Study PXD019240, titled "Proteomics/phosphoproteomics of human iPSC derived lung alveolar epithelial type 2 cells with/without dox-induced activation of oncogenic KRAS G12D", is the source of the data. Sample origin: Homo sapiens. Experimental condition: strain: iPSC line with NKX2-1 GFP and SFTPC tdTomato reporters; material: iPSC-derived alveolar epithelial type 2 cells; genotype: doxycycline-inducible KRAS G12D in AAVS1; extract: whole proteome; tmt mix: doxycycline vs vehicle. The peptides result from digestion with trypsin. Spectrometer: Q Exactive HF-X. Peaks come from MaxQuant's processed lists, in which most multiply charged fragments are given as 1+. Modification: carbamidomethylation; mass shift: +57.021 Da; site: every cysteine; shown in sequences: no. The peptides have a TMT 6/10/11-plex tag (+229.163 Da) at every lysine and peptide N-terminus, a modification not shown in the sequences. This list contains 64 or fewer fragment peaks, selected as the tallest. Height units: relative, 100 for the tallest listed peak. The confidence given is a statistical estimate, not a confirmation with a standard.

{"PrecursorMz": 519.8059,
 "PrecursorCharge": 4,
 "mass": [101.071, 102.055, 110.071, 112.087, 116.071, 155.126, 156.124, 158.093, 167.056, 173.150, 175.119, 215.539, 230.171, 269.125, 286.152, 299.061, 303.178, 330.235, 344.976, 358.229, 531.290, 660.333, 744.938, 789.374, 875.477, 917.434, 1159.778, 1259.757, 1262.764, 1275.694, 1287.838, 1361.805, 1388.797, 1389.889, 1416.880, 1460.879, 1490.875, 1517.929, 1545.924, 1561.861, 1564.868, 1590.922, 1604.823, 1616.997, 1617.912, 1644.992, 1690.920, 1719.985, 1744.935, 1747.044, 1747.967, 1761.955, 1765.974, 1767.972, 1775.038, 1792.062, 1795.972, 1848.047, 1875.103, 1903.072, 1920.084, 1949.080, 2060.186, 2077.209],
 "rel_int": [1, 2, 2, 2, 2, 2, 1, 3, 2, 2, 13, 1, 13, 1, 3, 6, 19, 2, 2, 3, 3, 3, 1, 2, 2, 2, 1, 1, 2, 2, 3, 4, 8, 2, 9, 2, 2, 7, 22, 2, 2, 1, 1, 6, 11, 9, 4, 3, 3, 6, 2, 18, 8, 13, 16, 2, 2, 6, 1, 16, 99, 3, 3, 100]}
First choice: QSKKQEEVEQR (99%)
Molecular formula: C80[13C]12H157N22[15N]3O28
Calculated mass: 2075.1944 Da
Precursor error: +0.1 ppm
Matched intensity: 26%
Bond coverage: 8 of 10
Protein match: Protein preY, mitochondrial (PYURF, Q96I23)
Protein positions: 104-114
Taxon: Homo sapiens
Ion assignments:
175.119  y1
303.178  y2
531.290  y4
660.333  y5
789.374  y6
917.434  y7
358.229  b1
1159.778  b4
1287.838  b5
1416.880  b6
1545.924  b7
1644.992  b8
158.093  y1-NH3
286.152  y2-NH3
330.235  a1
1517.929  a7
1616.997  a8
101.071  Q immonium
102.055  E immonium
112.087  R-NH3 immonium
230.171  intact tag